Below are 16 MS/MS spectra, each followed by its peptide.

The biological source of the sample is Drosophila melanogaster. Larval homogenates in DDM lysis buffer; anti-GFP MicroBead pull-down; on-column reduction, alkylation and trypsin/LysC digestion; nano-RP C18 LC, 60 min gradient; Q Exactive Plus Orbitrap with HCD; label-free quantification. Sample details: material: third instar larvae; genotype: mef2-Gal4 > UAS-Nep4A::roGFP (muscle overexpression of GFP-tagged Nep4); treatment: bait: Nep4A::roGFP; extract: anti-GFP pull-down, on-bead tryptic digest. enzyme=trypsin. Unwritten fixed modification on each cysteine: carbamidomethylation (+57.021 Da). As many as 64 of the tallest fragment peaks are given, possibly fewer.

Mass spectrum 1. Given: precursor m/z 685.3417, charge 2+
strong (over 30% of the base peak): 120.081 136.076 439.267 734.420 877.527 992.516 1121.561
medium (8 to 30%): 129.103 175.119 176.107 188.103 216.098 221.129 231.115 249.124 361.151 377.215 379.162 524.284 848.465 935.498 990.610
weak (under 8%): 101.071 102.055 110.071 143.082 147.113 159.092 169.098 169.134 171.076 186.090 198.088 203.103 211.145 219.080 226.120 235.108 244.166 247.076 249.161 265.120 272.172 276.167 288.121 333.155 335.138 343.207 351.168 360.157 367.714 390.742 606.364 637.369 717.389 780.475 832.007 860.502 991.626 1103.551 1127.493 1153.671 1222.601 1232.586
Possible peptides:
1) FTEGSNPLFTTR [99%]
Formula: C61H92N16O20
Fragment matches: {"imm. E": 102.055, "imm. F": 120.081, "y1+": 175.119, "a2+": 221.129, "b2-H2O+": 231.115, "b2+": 249.124, "y2+": 276.167, "TEG internal": 288.121, "b3-H2O+": 360.157, "y6++": 367.714, "y3+": 377.215, "y4+": 524.284, "y5+": 637.369, "y6-NH3+": 717.389, "y6+": 734.420, "y7+": 848.465, "y8+": 935.498, "y9+": 992.516, "y10-H2O+": 1103.551, "y10+": 1121.561, "y11+": 1222.601}

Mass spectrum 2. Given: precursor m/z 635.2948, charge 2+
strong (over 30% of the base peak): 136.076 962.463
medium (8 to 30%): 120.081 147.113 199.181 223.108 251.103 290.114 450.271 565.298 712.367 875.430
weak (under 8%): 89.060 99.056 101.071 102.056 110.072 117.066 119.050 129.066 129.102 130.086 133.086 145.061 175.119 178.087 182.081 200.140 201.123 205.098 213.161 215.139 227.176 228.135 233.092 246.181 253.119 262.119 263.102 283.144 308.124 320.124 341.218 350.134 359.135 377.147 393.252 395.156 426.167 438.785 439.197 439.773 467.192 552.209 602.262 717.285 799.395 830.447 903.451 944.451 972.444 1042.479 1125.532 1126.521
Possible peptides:
1) GSYSYFDGFVK [99%]
Formula: C61H80N12O18
Fragment matches: {"a2+": 117.066, "imm. F": 120.081, "y1-H2O+": 129.102, "y1-NH3+": 130.086, "imm. Y": 136.076, "b2+": 145.061, "y1+": 147.113, "GF internal": 205.098, "SY-CO internal": 223.108, "SY-H2O internal": 233.092, "y2+": 246.181, "SY internal": 251.103, "FD internal": 263.102, "b3-H2O+": 290.114, "b3+": 308.124, "FDG internal": 320.124, "b4-H2O+": 377.147, "y3+": 393.252, "b4+": 395.156, "YFD internal": 426.167, "y4+": 450.271, "FDGF internal": 467.192, "y5+": 565.298, "y6+": 712.367, "y7+": 875.430, "y8-H2O+": 944.451, "y8+": 962.463, "y9+": 1125.532}

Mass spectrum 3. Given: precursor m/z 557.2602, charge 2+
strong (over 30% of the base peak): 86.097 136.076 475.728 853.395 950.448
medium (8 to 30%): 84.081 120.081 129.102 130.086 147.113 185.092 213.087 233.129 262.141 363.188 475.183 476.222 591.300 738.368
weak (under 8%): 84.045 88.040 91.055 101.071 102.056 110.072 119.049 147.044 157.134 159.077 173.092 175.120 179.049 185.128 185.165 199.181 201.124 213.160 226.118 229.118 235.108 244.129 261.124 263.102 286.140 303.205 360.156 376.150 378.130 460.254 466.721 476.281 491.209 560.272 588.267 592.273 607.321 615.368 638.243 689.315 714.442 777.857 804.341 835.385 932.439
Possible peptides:
1) YPDFDLTDK [99%]
Formula: C51H72N10O18
Fragment matches: {"imm. K-NH3": 84.081, "imm. L/I": 86.097, "imm. D": 88.040, "imm. F": 120.081, "y1-H2O+": 129.102, "y1-NH3+": 130.086, "imm. Y": 136.076, "y1+": 147.113, "PD-CO internal": 185.092, "DL-CO internal": 201.124, "PD internal": 213.087, "DL internal": 229.118, "a2+": 233.129, "DF-CO internal": 235.108, "y2-H2O+": 244.129, "b2+": 261.124, "y2+": 262.141, "DF internal": 263.102, "PDF internal": 360.156, "y3+": 363.188, "b3+": 376.150, "DFD internal": 378.130, "y8-H2O++": 466.721, "PDFD internal": 475.183, "y8++": 475.728, "PDFDL internal": 588.267, "y5+": 591.300, "b5+": 638.243, "PDFDLT internal": 689.315, "y6+": 738.368, "y7-H2O+": 835.385, "y7+": 853.395, "y8-H2O+": 932.439, "y8+": 950.448}

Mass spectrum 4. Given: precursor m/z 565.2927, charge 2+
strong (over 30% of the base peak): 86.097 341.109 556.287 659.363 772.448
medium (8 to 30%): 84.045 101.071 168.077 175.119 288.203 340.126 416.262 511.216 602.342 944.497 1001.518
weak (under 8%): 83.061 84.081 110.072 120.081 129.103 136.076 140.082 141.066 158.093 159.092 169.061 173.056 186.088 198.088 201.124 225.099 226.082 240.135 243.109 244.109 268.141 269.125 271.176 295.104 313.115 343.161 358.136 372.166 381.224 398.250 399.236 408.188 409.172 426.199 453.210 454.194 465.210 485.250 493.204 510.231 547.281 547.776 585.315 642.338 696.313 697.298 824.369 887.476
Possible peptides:
1) QGGDLGWQIR [99%]
Formula: C49H76N16O15
Fragment matches: {"imm. Q-NH3": 84.045, "imm. L/I": 86.097, "a1+": 101.071, "a2+": 158.093, "imm. W": 159.092, "b2-H2O+": 168.077, "b2-NH3+": 169.061, "GD internal": 173.056, "y1+": 175.119, "b2+": 186.088, "b3-H2O+": 225.099, "b3-NH3+": 226.082, "b3+": 243.109, "GW internal": 244.109, "y2-NH3+": 271.176, "y2+": 288.203, "b4-H2O+": 340.126, "b4-NH3+": 341.109, "GGDL internal": 343.161, "b4+": 358.136, "GWQ internal": 372.166, "y3-H2O+": 398.250, "y3-NH3+": 399.236, "y3+": 416.262, "b5-H2O+": 453.210, "b5-NH3+": 454.194, "LGWQ internal": 485.250, "b6-H2O+": 510.231, "b6-NH3+": 511.216, "prec-H2O++": 556.287, "y4-NH3+": 585.315, "y4+": 602.342, "y5-NH3+": 642.338, "y5+": 659.363, "b7-H2O+": 696.313, "b7-NH3+": 697.298, "y6+": 772.448, "b8-H2O+": 824.369, "y7+": 887.476, "y8+": 944.497, "y9+": 1001.518}

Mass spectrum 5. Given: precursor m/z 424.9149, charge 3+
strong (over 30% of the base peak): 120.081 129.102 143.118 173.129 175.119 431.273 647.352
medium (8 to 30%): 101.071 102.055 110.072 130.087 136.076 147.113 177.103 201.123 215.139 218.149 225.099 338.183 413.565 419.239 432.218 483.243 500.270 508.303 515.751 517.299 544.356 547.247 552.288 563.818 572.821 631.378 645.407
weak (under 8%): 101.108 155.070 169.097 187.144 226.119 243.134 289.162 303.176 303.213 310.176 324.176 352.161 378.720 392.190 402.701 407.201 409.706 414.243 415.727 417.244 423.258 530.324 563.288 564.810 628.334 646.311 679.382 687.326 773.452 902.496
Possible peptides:
1) KELEQTIQRK [99%]
Formula: C54H97N17O18
Fragment matches: {"imm. Q": 101.071, "a1+": 101.108, "imm. E": 102.055, "y1-H2O+": 129.102, "y1-NH3+": 130.087, "y1+": 147.113, "y2+": 303.213, "y6-NH3++": 378.720, "y3-NH3+": 414.243, "prec-NH3+++": 419.239, "y3+": 431.273, "b4-NH3+": 483.243, "b4+": 500.270, "y8++": 508.303, "y4+": 544.356, "b9++": 563.818, "y9++": 572.821, "b5+": 628.334, "y5+": 645.407, "y6+": 773.452, "y7+": 902.496}

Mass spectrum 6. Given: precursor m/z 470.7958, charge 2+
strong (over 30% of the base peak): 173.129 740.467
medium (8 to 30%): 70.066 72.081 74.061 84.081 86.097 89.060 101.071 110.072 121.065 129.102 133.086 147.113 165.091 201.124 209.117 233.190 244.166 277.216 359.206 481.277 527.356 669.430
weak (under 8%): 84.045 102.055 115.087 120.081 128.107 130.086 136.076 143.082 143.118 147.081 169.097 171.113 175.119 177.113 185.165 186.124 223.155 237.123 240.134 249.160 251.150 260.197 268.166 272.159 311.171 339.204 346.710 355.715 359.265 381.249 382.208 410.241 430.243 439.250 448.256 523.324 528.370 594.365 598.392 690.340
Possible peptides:
1) TVAAAPAVLK [99%]
Formula: C43H77N11O12
Fragment matches: {"imm. P": 70.066, "imm. V": 72.081, "a1+": 74.061, "imm. K-NH3": 84.081, "imm. L/I": 86.097, "AA-CO internal": 115.087, "y1-H2O+": 129.102, "y1-NH3+": 130.086, "AA internal": 143.082, "VA-CO internal": 143.118, "y1+": 147.113, "AP internal": 169.097, "VA internal": 171.113, "a2+": 173.129, "b2+": 201.124, "AAP internal": 240.134, "a3+": 244.166, "y2+": 260.197, "PAV internal": 268.166, "b3+": 272.159, "AAAP internal": 311.171, "APAV internal": 339.204, "y3+": 359.265, "PAVL internal": 381.249, "y5+": 527.356, "y6+": 598.392, "y7+": 669.430, "y8+": 740.467}

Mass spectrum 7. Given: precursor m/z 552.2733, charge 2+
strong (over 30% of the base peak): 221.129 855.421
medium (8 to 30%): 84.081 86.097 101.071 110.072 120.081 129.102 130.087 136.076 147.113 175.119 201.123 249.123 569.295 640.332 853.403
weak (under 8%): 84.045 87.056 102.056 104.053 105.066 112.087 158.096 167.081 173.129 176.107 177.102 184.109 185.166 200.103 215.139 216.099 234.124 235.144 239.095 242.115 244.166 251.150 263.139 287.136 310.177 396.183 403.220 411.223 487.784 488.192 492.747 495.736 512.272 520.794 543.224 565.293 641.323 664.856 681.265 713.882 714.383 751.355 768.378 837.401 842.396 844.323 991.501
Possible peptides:
1) TFSQAGTTYK [99%]
Formula: C49H74N12O17
Fragment matches: {"imm. Q-NH3": 84.045, "imm. K-NH3": 84.081, "imm. Q": 101.071, "imm. F": 120.081, "y1-H2O+": 129.102, "y1-NH3+": 130.087, "imm. Y": 136.076, "y1+": 147.113, "QA internal": 200.103, "SQ internal": 216.099, "a2+": 221.129, "b2+": 249.123, "SQA internal": 287.136, "y2+": 310.177, "y3+": 411.223, "y9-H2O++": 492.747, "y4+": 512.272, "y5+": 569.295, "y6+": 640.332, "y8+": 855.421}

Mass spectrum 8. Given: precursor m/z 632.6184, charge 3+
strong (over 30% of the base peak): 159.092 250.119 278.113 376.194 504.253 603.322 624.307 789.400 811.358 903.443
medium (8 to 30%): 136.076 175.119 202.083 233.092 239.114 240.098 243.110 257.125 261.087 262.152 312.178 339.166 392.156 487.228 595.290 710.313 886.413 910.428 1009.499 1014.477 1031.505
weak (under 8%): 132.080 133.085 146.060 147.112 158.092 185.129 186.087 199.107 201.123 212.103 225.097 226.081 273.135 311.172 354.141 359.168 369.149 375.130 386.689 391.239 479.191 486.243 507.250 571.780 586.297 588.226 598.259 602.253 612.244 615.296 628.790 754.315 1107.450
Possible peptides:
1) NYNSGSGGQQNWVQNSR [99%]
Formula: C77H114N28O29
Fragment matches: {"imm. Y": 136.076, "y1-NH3+": 158.092, "imm. W": 159.092, "y1+": 175.119, "GQ internal": 186.087, "NS internal": 202.083, "QN internal": 243.110, "a2+": 250.119, "QQ internal": 257.125, "b2-NH3+": 261.087, "y2+": 262.152, "b2+": 278.113, "y3-NH3+": 359.168, "b3-NH3+": 375.130, "y3+": 376.194, "y6-NH3++": 386.689, "b3+": 392.156, "b4+": 479.191, "y4-H2O+": 486.243, "y4-NH3+": 487.228, "y4+": 504.253, "y8-H2O++": 507.250, "y5-NH3+": 586.297, "y5+": 603.322, "y11-NH3++": 628.790, "y6+": 789.400, "y7-NH3+": 886.413, "y7+": 903.443, "y8-NH3+": 1014.477, "y8+": 1031.505, "b11+": 1107.450}

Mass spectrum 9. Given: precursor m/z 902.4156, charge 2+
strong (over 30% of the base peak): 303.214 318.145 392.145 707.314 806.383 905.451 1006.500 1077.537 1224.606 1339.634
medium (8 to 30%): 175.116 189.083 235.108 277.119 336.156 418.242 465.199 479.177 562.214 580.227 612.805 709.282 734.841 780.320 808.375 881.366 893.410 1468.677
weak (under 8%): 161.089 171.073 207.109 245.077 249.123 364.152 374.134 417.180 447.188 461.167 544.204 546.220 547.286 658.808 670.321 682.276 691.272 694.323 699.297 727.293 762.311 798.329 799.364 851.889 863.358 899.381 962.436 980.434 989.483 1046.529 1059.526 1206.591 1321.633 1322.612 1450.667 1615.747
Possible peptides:
1) TSFEDFATVVCEDKR [99%]
Formula: C77H118N20O28S
Fragment matches: {"SF internal": 235.108, "ED internal": 245.077, "FE-CO internal": 249.123, "FE internal": 277.119, "y2+": 303.214, "b3-H2O+": 318.145, "b3+": 336.156, "SFE internal": 364.152, "FED-H2O internal": 374.134, "FED internal": 392.145, "y3+": 418.242, "b4-H2O+": 447.188, "b4+": 465.199, "SFED internal": 479.177, "y4+": 547.286, "b5-H2O+": 562.214, "b5+": 580.227, "y10++": 612.805, "y11++": 670.321, "a6+": 699.297, "y5+": 707.314, "b6-H2O+": 709.282, "b6+": 727.293, "y12++": 734.841, "b7-H2O+": 780.320, "b7+": 798.329, "y13-H2O++": 799.364, "y6+": 806.383, "y13++": 808.375, "y14++": 851.889, "b8-H2O+": 881.366, "prec-H2O++": 893.410, "b8+": 899.381, "y7+": 905.451, "b9-H2O+": 980.434, "y8+": 1006.500, "y9-H2O+": 1059.526, "y9+": 1077.537, "y10-H2O+": 1206.591, "y10+": 1224.606, "y11-H2O+": 1321.633, "y11-NH3+": 1322.612, "y11+": 1339.634, "y12-H2O+": 1450.667, "y12+": 1468.677, "y13+": 1615.747}

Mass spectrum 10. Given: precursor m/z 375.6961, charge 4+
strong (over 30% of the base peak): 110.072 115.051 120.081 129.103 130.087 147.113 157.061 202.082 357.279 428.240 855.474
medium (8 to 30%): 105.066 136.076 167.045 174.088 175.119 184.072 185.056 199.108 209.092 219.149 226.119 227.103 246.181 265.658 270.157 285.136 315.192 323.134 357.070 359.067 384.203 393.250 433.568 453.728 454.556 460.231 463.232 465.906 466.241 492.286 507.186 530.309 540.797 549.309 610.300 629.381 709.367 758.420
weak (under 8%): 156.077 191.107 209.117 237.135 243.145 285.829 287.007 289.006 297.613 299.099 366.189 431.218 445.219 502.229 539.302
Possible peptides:
1) SNSNNKPEVHFVK [99%]
Formula: C65H102N20O21
Fragment matches: {"imm. H": 110.072, "imm. F": 120.081, "y1-H2O+": 129.103, "y1-NH3+": 130.087, "y1+": 147.113, "a2+": 174.088, "b2-H2O+": 184.072, "b2-NH3+": 185.056, "PE-CO internal": 199.108, "b2+": 202.082, "PE-H2O internal": 209.092, "PE internal": 227.103, "VH internal": 237.135, "NK internal": 243.145, "y2+": 246.181, "y4++": 265.658, "HF internal": 285.136, "y7+++": 285.829, "y5++": 315.192, "VHF internal": 384.203, "y3+": 393.250, "y7++": 428.240, "y11+++": 433.568, "PEVH internal": 463.232, "y8++": 492.286, "y4+": 530.309, "y9-NH3++": 540.797, "y9++": 549.309, "PEVHF internal": 610.300, "y5+": 629.381, "PEVHFV internal": 709.367, "y6+": 758.420, "y7+": 855.474}

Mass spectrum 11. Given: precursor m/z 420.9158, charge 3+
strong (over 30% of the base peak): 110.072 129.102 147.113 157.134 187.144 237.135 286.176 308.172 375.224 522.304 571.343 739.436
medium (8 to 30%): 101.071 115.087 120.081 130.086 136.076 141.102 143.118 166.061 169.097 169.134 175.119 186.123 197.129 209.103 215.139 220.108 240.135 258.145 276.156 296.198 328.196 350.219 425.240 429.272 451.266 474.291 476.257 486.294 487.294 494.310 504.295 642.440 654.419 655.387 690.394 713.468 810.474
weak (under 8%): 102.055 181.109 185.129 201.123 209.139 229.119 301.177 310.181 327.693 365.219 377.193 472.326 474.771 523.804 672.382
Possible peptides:
1) TLVHAPAPVVEK [99%]
Formula: C58H97N15O16
Fragment matches: {"imm. E": 102.055, "imm. H": 110.072, "y1-H2O+": 129.102, "y1-NH3+": 130.086, "AP-CO internal": 141.102, "y1+": 147.113, "AP internal": 169.097, "HA-CO internal": 181.109, "a2+": 187.144, "b2-H2O+": 197.129, "VE-CO internal": 201.123, "HA internal": 209.103, "VH-CO internal": 209.139, "b2+": 215.139, "VE internal": 229.119, "VH internal": 237.135, "APA internal": 240.135, "y2-H2O+": 258.145, "y2+": 276.156, "y5++": 286.176, "b3-H2O+": 296.198, "b6-H2O++": 301.177, "VHA internal": 308.172, "b6++": 310.181, "LVH internal": 350.219, "PAPV internal": 365.219, "y3+": 375.224, "HAPA internal": 377.193, "PVVE internal": 425.240, "b4+": 451.266, "y4+": 474.291, "a5+": 494.310, "b5-H2O+": 504.295, "b5+": 522.304, "y10++": 523.804, "y5+": 571.343, "b7-H2O+": 672.382, "b7+": 690.394, "y7+": 739.436, "y8+": 810.474}

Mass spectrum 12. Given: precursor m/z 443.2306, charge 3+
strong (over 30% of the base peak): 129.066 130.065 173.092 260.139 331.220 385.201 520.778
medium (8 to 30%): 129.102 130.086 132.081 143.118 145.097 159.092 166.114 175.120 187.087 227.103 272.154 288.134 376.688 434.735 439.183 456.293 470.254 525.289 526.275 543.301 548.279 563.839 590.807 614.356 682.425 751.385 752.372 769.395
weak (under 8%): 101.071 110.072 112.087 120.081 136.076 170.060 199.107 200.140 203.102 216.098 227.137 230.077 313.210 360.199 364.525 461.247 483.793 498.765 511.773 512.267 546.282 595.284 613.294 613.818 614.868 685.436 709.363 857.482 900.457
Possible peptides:
1) TWTAVPEPDRR [99%]
Formula: C58H90N18O18
Fragment matches: {"imm. R-NH3": 112.087, "TA-CO internal": 145.097, "imm. W": 159.092, "y2++": 166.114, "TA internal": 173.092, "y1+": 175.120, "PE-CO internal": 199.107, "PE internal": 227.103, "a2+": 260.139, "y4++": 272.154, "b2+": 288.134, "y2-H2O+": 313.210, "y2+": 331.220, "y6-NH3++": 376.688, "y6++": 385.201, "y7++": 434.735, "PEPD internal": 439.183, "y8-H2O++": 461.247, "y8++": 470.254, "y9-H2O++": 511.773, "y9-NH3++": 512.267, "y9++": 520.778, "y4-H2O+": 525.289, "y4-NH3+": 526.275, "y4+": 543.301, "PEPDR internal": 595.284, "y10++": 613.818, "y6-H2O+": 751.385, "y6-NH3+": 752.372, "y6+": 769.395}

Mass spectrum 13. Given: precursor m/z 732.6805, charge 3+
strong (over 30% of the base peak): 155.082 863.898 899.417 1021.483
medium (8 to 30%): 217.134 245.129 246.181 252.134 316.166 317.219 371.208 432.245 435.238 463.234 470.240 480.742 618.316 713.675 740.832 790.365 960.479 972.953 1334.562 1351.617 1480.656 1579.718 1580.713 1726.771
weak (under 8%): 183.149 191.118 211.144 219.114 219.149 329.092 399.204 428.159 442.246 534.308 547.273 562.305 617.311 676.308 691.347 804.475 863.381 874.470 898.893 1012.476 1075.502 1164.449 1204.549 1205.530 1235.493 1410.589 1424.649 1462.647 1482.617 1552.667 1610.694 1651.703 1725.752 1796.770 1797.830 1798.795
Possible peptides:
1) GPPFAFVEFEDARDADDAVK [99%]
Formula: C99H142N24O33
Fragment matches: {"b2+": 155.082, "FA-CO internal": 191.118, "PF-CO internal": 217.134, "FA internal": 219.114, "PF internal": 245.129, "y2+": 246.181, "b3+": 252.134, "PFA internal": 316.166, "y3+": 317.219, "a4+": 371.208, "b4+": 399.204, "y4+": 432.245, "a5+": 442.246, "PFAF internal": 463.234, "b5+": 470.240, "y9++": 480.742, "y5+": 547.273, "PFAFV internal": 562.305, "b6+": 617.311, "y6+": 618.316, "y12++": 676.308, "PFAFVE internal": 691.347, "y19+++": 713.675, "y13++": 740.832, "y14++": 790.365, "y15++": 863.898, "y16++": 899.417, "y9+": 960.479, "y17++": 972.953, "y18-H2O++": 1012.476, "y18++": 1021.483, "y10+": 1075.502, "y11+": 1204.549, "y12+": 1351.617, "y13-H2O+": 1462.647, "y13+": 1480.656, "y14+": 1579.718, "y14+ iso1": 1580.713, "y16+": 1797.830}

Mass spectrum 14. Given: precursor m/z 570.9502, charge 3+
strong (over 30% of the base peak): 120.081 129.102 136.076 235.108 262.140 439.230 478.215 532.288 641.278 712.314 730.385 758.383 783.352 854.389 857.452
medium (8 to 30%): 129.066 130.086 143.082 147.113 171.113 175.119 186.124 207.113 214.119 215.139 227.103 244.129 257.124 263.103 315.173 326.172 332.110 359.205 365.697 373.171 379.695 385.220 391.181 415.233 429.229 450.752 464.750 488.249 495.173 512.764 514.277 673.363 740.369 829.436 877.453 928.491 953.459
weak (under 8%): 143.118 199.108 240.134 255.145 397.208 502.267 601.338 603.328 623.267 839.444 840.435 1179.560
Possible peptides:
1) AGQKFPEVAAAYSEDK [99%]
Formula: C76H115N19O26
Fragment matches: {"imm. F": 120.081, "b2+": 129.066, "y1-H2O+": 129.102, "y1-NH3+": 130.086, "imm. Y": 136.076, "AA internal": 143.082, "VA-CO internal": 143.118, "y1+": 147.113, "VA internal": 171.113, "PE-CO internal": 199.108, "AY-CO internal": 207.113, "AAA internal": 214.119, "PE internal": 227.103, "AY internal": 235.108, "y2-H2O+": 244.129, "b3+": 257.124, "y2+": 262.140, "b6++": 315.173, "PEV internal": 326.172, "SED internal": 332.110, "y3-H2O+": 373.171, "b7++": 379.695, "b4+": 385.220, "y3+": 391.181, "PEVA internal": 397.208, "b8++": 429.229, "b9++": 464.750, "y4+": 478.215, "YSED internal": 495.173, "KFPE internal": 502.267, "b5-H2O+": 514.277, "b5+": 532.288, "y5-H2O+": 623.267, "y5+": 641.278, "y6+": 712.314, "a7+": 730.385, "b7-H2O+": 740.369, "b7+": 758.383, "y7+": 783.352, "b8-H2O+": 839.444, "y8+": 854.389, "b8+": 857.452, "b9+": 928.491, "y9+": 953.459, "y11+": 1179.560}

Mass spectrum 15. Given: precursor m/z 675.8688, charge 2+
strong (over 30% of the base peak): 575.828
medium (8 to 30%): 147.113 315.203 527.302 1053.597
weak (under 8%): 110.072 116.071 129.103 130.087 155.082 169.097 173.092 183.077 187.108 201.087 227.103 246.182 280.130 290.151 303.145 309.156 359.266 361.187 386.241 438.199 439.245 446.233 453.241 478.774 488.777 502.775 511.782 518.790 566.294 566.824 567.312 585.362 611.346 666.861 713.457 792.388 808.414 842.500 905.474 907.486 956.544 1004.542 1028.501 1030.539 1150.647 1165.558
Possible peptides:
1) EAPPNEKPEIVK [99%]
Formula: C60H99N15O20
Fragment matches: {"y1-H2O+": 129.103, "y1-NH3+": 130.087, "y1+": 147.113, "AP internal": 169.097, "a2+": 173.092, "b2-H2O+": 183.077, "b2+": 201.087, "PE internal": 227.103, "y2+": 246.182, "b3-H2O+": 280.130, "PPN internal": 309.156, "y3+": 359.266, "PPNE internal": 438.199, "y8++": 478.774, "y9-NH3++": 518.790, "y9++": 527.302, "PPNEK internal": 566.294, "y10-H2O++": 566.824, "y10-NH3++": 567.312, "y10++": 575.828, "y5+": 585.362, "y11++": 611.346, "prec-H2O++": 666.861, "y6+": 713.457, "y7+": 842.500, "y8+": 956.544, "y9+": 1053.597, "y10+": 1150.647}

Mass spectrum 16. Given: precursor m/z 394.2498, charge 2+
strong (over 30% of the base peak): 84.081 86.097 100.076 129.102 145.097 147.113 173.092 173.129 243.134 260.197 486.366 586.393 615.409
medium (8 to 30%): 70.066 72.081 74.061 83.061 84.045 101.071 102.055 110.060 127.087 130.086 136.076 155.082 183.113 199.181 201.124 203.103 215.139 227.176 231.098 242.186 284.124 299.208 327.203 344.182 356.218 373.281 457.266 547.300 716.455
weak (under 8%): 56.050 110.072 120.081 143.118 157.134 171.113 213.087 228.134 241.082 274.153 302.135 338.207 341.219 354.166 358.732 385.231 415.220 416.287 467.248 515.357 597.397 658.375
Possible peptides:
1) ATEIIIK [99%]
Formula: C36H66N8O11
Fragment matches: {"imm. T": 74.061, "imm. E-H2O": 84.045, "imm. K-NH3": 84.081, "imm. L/I": 86.097, "imm. E": 102.055, "y1-H2O+": 129.102, "y1-NH3+": 130.086, "a2+": 145.097, "y1+": 147.113, "b2-H2O+": 155.082, "b2+": 173.092, "y2-H2O+": 242.186, "y2+": 260.197, "b3-H2O+": 284.124, "b3+": 302.135, "EII-H2O internal": 338.207, "TEI internal": 344.182, "EII internal": 356.218, "y6++": 358.732, "y3+": 373.281, "b4+": 415.220, "TEII internal": 457.266, "y4+": 486.366, "y5-H2O+": 597.397, "y5+": 615.409, "y6+": 716.455}